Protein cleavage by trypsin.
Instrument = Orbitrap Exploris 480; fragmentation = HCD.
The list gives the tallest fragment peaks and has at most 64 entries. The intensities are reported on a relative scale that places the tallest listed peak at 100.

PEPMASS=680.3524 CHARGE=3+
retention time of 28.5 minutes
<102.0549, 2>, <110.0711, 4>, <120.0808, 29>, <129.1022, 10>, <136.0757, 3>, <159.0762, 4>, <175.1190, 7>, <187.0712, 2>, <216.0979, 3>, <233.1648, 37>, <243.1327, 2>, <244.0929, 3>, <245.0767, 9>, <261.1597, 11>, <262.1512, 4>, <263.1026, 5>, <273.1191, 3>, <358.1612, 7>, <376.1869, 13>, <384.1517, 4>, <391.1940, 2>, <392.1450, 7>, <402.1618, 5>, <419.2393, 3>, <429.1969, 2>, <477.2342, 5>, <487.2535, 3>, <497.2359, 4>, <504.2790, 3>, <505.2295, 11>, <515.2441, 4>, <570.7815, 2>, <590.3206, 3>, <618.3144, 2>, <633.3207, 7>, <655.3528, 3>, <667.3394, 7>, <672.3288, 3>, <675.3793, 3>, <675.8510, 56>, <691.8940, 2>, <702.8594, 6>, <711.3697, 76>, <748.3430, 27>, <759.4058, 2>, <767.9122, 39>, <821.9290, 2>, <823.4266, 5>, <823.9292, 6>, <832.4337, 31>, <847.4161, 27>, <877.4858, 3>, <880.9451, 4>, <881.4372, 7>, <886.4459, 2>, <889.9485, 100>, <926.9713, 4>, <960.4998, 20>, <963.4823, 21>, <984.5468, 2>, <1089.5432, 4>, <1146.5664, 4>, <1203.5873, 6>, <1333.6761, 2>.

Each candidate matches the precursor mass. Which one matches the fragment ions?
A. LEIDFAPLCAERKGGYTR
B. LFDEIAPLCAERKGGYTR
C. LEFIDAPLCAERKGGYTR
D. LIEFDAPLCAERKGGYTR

The peptide is LFDEIAPLCAERKGGYTR (B). Tally of matched b and y ions: 8 for A, 13 for B, 8 for C and 7 for D.

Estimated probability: 99%
Annotated peaks: 102.0549 imm. E, 120.0808 imm. F, 136.0757 imm. Y, 175.1190 y1, 233.1648 a2, 243.1327 int(EI), 245.0767 int(DE), 261.1597 b2, 263.1026 int(FD), 358.1612 int(DEI), 376.1869 b3, 392.1450 int(FDE), 419.2393 y7^2, 429.1969 int(DEIA), 477.2342 a4, 505.2295 b4, 570.7815 y10^2, 590.3206 a5, 618.3144 b5, 667.3394 y12-17^2, 675.8510 y12^2, 702.8594 y13-17^2, 711.3697 y13^2, 759.4058 y14-17^2, 767.9122 y14^2, 823.4266 y15-18^2, 823.9292 y15-18^2 isotope, 832.4337 y15^2, 880.9451 y16-18^2, 881.4372 y16-17^2, 889.9485 y16^2, 963.4823 y17^2, 1333.6761 y12-17
Looks chimeric with: TGGGELVDELESR/2 at m/z 681.33, with 159.0762 b2, 216.0979 b3, 262.1512 y2, 273.1191 b4, 391.1940 y3, 402.1618 b5, 504.2790 y4, 515.2441 b6, 633.3207 y5, 748.3430 y6, 847.4161 y7, 960.4998 y8, 1089.5432 y9, 1146.5664 y10, 1203.5873 y11